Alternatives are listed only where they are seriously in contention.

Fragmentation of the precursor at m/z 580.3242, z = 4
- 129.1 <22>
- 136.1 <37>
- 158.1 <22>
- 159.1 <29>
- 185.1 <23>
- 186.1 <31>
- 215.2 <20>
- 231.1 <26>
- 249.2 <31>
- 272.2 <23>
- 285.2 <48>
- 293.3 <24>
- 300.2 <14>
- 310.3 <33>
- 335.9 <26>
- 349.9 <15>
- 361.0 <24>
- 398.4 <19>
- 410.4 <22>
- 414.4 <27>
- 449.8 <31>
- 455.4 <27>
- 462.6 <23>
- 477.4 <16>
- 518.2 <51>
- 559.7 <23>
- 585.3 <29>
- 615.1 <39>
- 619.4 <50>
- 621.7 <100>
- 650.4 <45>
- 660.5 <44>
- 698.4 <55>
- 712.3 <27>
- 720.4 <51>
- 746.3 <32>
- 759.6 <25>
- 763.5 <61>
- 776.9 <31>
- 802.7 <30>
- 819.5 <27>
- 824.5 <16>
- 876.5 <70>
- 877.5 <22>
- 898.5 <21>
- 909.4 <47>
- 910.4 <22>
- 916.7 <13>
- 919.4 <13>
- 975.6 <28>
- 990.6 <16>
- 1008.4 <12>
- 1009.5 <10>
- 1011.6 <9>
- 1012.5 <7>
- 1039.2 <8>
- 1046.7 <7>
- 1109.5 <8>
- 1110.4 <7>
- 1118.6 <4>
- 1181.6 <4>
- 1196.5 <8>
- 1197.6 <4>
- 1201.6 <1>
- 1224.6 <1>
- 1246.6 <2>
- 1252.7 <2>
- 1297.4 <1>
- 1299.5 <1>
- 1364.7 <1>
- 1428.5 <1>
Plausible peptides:
  ELVKELSSSVQGELVTPLHPR | highly likely
Molecular formula: C102H172N28O33 | Error: +1.5 ppm | Matched intensity: 20% | Backbone bonds with an ion: 8 of 20 | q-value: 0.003 | Measured neutral mass: 2317.268 Da
Labelled peaks: 272.2 (y2); 619.4 (y5); 310.3 (y5²⁺); 720.4 (y6); 361.0 (y6²⁺); 819.5 (y7); 1118.6 (y10); 559.7 (y10²⁺); 1246.6 (y11); 300.2 (b5²⁺); 712.3 (b6); 158.1 (y1-NH3); 215.2 (a2); 410.4 (y7²⁺ or y11-H2O³⁺)

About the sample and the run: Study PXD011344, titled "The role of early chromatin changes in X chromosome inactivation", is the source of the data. The sample originates from Mus musculus. Recorded for this sample: strain: TX1072 female embryonic stem cell line or derived clone; material: embryonic stem cell nuclear extract; extract: anti-FLAG immunoprecipitation, on-bead digest. The enzyme used for digestion was trypsin. Acquired on Orbitrap Fusion with HCD. Fragments were measured at unit resolution, so match them within 0.5 m/z.